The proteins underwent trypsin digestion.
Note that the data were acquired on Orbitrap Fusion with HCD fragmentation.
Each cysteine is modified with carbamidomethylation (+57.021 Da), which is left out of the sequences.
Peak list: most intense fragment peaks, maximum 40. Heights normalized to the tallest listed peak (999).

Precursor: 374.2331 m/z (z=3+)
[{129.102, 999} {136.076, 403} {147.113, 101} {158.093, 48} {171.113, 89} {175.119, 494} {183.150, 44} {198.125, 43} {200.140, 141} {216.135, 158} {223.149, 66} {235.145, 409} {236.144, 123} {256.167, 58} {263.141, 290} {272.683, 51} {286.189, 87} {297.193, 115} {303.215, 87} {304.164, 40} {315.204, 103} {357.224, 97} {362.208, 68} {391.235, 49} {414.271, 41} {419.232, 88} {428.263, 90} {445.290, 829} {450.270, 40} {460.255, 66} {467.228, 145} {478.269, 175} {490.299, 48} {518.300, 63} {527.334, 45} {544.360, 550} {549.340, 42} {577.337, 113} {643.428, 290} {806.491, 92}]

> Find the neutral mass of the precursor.
Mass (neutral) 1119.677 Da, computed as (m/z − 1.00728) × 3.

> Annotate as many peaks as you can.
y1 = 175.119, y2 = 303.215, y4 = 445.290, y4 2+ = 223.149, y5 = 544.360, y5 2+ = 272.683, y6 = 643.428, y7 = 806.491, b2 = 216.135, b3 = 315.204, b4 = 478.269, b5 = 577.337, y1-NH3 = 158.093, y2-NH3 = 286.189, y3-NH3 = 357.224, y4-NH3 = 428.263, y5-NH3 = 527.334, b2-H2O = 198.125, b3-H2O = 297.193, b4-H2O = 460.255, a4 = 450.270, a5 = 549.340, VA internal = 171.113, AK internal = 200.140, VY-CO internal = 235.145, VY internal = 263.141, VYV internal = 362.208, KVY internal = 391.235, imm. Y = 136.076

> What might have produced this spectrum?
SKVYVVAAKR (0.99)

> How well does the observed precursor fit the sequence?
That is an error of +0.9 ppm, since the calculated m/z is 374.2328.

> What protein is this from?
Acetyl-CoA C-acetyltransferase (atoB, D5RE94), residues 2 to 11.

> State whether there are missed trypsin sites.
2 (after K2 and K9).

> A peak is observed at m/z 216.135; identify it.
The peak at m/z 216.135 belongs to b2, i.e. the first 2 residues (SK), charge 1+.